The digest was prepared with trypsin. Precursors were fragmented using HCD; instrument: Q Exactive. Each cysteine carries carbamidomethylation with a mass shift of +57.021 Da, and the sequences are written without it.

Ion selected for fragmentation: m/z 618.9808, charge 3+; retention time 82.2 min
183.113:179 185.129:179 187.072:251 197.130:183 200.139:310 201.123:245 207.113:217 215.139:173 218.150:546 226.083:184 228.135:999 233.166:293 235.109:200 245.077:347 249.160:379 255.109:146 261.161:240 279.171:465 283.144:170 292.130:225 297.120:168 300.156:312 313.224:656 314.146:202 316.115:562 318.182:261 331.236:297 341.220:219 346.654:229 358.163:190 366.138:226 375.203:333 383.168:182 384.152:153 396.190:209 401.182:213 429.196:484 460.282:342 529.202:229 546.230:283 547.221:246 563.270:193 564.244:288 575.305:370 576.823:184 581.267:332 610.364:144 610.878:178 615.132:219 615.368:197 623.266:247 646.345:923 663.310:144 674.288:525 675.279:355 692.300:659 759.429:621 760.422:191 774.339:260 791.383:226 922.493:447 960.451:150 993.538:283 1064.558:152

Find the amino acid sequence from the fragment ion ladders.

Taking the precursor at m/z 618.9808 with its charge of 3+, we get a neutral mass of 1853.921 Da.

The y series is read from the C-terminus and starts from water plus a proton (19.018):
y2 218.150: +199.132 = perhaps A + K (order unknown)
y3 331.236: +113.086 = L/I
y4 460.282: +129.046 = E
y5 575.305: +115.023 = D
y6 646.345: +71.040 = A
y7 759.429: +113.084 = L/I
y8 922.493: +163.064 = Y
y9 993.538: +71.045 = A
y10 1064.558: +71.020 = A
From the last y ion up to MH+: 790.37 = a gap, left open

b series, reading in from the N-terminus, initial value a proton (1.007):
b(n) 314.146: +313.139 = a gap, left open
b(n) 401.182: +87.036 = S
b(n) 564.244: +163.062 = Y
b(n) 692.300: +128.056 = Q
b(n) 791.383: +99.083 = V

So far the sequence reads <313.139>SYQVAAYLADEL<199.132>, with masses in place of the unread parts. I and L are not distinguished.

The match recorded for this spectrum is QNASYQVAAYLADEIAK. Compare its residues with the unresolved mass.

The gap of 313.139 is QNA, calculated 313.139.
The gap of 199.132 is AK, calculated 199.132.
The whole peptide comes to 1853.916 Da, against 1853.921 measured.

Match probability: 99%
Peak labels: 228.14 [internal-QV], 646.35 [y6], 692.30 [b6], 313.22 [y3-H2O], 759.43 [y7], 316.12 [internal-ADE], 218.15 [y2], 674.29 [b6-H2O], 922.49 [y8], 575.31 [y5], 675.28 [b6-NH3], 245.08 [internal-DE], 460.28 [y4], 300.16 [internal-LAD], 200.14 [y2-H2O], 331.24 [y3], 564.24 [b5], 993.54 [y9], 546.23 [b5-H2O], 774.34 [b7-NH3], 187.07 [internal-AD], 547.22 [b5-NH3], 201.12 [y2-NH3], 791.38 [b7], 292.13 [internal-YQ], 207.11 [internal-AY-CO], 401.18 [b4], 314.15 [b3], 235.11 [internal-AY], 358.16 [internal-DEI], 226.08 [b2-NH3], 383.17 [b4-H2O], 185.13 [internal-LA], 297.12 [b3-NH3], 384.15 [b4-NH3], 1064.56 [y10]